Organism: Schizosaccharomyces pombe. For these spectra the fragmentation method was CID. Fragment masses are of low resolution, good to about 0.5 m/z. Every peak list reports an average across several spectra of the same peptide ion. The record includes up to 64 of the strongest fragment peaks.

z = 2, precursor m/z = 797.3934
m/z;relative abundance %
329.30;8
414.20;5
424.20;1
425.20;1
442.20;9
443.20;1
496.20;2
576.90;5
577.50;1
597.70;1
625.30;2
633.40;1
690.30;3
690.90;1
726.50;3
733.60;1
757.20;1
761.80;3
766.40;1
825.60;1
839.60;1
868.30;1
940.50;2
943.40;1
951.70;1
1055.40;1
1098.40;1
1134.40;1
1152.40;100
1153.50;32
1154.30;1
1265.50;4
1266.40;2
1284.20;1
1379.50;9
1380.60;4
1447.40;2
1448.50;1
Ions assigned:
329.30  b3
414.20  a4
442.20  b4
443.20  b4 isotope
576.90  y9++
690.30  y11++
726.50  y5
1152.40  y9
1153.50  y9 isotope
1265.50  y10
1379.50  y11
1380.60  y11 isotope
Best candidate: TINIPDDVTEWYK
Confidence: 0.99
Explained intensity: 84%
Cleavages seen: 4 of 12
From protein: Farnesyl pyrophosphate synthase (fps1, O14230)
Location: 27-39
Taxon: Schizosaccharomyces pombe